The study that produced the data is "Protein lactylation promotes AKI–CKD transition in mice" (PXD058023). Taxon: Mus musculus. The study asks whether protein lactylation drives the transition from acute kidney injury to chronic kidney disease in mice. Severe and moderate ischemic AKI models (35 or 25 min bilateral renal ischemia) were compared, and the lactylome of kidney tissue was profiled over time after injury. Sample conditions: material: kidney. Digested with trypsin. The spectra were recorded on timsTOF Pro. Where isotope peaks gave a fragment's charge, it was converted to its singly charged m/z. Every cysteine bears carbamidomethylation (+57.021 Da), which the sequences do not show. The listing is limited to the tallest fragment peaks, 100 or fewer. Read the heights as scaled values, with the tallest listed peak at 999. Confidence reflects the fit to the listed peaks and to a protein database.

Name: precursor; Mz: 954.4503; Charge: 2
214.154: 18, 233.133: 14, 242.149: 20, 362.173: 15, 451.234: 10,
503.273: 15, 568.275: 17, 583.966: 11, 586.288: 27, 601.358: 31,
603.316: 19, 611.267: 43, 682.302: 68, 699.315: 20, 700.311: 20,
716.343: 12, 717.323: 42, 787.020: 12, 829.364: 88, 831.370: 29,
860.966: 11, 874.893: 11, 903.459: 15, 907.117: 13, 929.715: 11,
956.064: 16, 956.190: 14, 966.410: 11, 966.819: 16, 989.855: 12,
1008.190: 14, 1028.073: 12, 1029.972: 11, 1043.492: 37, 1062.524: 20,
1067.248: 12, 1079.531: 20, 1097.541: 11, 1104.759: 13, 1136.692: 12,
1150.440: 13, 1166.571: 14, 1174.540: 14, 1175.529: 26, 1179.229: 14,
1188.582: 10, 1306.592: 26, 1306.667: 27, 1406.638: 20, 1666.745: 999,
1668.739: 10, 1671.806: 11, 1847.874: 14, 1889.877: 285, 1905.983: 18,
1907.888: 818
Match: QIPYTMMK[hydroxyisobutyryl]FACFER, 90%
Chemical formula: C86H130N20O23S3
Theoretical neutral mass: 1906.8780 Da
Mass error: +4.2 ppm
Intensity explained: 72%
Cleavages seen: 9 of 13
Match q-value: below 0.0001
Protein match: Solute carrier family 25 member 3 (Slc25a3, Q8VEM8)
Residues: 222-235
Interpreted peaks:
a_2: 214.15
b_2: 242.15
internal PYT: 362.17
y_3: 451.23
b_5-NH3: 586.29
b_5: 603.32
y_4: 611.27
y_5: 682.30
b_6-H2O: 716.34
b_6-NH3: 717.32
y_6: 829.36
y_7: 1043.49
b_8: 1079.53
y_8: 1174.54
y_10: 1406.64
y_12: 1666.75
parent: 1907.89